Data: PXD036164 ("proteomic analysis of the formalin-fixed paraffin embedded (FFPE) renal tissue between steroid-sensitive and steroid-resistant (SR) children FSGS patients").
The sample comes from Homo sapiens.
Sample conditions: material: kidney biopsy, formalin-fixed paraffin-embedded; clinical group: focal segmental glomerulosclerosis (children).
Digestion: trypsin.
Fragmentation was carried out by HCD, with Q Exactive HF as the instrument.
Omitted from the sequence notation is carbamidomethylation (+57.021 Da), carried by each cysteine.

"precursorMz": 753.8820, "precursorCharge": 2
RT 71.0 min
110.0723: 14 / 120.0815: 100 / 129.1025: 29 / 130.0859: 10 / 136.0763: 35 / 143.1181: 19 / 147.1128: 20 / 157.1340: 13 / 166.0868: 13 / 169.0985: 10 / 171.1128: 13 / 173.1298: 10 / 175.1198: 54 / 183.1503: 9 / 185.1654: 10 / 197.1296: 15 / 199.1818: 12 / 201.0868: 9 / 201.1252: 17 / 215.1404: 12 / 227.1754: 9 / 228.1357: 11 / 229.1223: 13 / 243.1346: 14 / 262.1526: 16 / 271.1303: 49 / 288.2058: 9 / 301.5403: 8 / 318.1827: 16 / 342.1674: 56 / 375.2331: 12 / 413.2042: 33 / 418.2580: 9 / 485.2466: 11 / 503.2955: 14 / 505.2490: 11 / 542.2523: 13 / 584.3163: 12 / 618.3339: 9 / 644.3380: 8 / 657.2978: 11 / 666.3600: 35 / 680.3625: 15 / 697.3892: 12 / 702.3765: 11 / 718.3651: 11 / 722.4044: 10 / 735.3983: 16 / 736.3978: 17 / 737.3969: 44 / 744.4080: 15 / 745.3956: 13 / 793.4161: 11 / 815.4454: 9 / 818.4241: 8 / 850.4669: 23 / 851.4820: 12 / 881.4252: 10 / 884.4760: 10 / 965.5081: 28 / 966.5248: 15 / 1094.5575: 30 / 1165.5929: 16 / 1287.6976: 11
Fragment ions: y1 +R at 175.12; y2 +S at 262.15; y3 +L at 375.23; y4 +Q at 503.30; y5 +Y at 666.36; y6 +A at 737.40; y8 +DI at 965.51; y9 +E at 1094.56; y10 +A at 1165.59; b2 +[Formyl]-LE at 271.13; b3 +A at 342.17; b4 +A at 413.20; b5 +E at 542.25; a2 at 243.13; internal-LS-CO at 173.13; internal-EA at 201.09; internal-LS at 201.13; Y immonium at 136.08
Rank 1: [Formyl]-LEAAEDIAYQLSR
Conf.: probable, 90%
Formula: C65H103N17O24
Calculated mass: 1505.7362 Da
Explained intensity: 42%
Backbone bonds with an ion: 10 of 12
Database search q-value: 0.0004
From protein: Prohibitin 1 (PHB1, P35232)
Precursor neutral mass: 1505.749 Da